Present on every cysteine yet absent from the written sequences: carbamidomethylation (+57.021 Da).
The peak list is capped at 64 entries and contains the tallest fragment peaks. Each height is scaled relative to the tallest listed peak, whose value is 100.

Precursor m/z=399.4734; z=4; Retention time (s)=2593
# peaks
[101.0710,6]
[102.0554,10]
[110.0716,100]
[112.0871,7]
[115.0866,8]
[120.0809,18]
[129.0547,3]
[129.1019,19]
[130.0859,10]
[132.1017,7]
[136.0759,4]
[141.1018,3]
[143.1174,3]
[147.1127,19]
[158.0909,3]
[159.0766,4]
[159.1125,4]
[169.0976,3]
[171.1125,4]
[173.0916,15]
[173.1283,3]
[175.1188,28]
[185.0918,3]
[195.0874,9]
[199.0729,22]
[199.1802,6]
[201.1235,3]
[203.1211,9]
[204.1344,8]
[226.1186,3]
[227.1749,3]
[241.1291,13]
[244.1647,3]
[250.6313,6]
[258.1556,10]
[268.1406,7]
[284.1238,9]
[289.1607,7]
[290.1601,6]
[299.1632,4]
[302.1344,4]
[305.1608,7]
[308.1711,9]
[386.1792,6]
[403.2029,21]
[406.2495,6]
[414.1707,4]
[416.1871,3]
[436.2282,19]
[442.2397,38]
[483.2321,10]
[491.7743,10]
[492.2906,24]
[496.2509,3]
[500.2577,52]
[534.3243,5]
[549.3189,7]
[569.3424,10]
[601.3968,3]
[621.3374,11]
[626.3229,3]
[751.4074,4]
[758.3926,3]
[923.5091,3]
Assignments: y1 at 175.1188, y2 at 289.1607, y3 at 403.2029, y4 at 500.2577, y4^2 at 250.6313, b2 at 258.1556, b8^2 at 442.2397, b9^2 at 491.7743, y1-NH3 at 158.0909, y3-NH3 at 386.1792, y4-NH3 at 483.2321, b2-NH3 at 241.1291, internal GSRD at 416.1871, internal PLGSRD at 626.3229, Imm-R-NH3 at 112.0871
Leading candidate: TRPLGSRDVLPNNR (99%)
Mods: none | Chemical formula: C66H115N25O21 | Precursor mass error: -3.4 ppm | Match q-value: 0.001 | Protein match: Tripeptidyl-peptidase 2 (Tpp2, Q64514) | Location: 804-817 | Order not fixed by the main ion series: T1-R2, P3-D8

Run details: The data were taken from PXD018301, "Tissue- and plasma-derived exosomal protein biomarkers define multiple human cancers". Organisms in this study: Homo sapiens and Mus musculus. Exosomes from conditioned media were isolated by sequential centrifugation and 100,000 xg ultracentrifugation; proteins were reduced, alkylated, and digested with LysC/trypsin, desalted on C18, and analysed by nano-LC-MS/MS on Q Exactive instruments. The sample: strain: Pan02 (pancreatic cancer cell line); material: exosomes from cell culture supernatant; extract: sequential ultracentrifugation, tryptic digest. The proteins had been digested by trypsin. These are HCD spectra.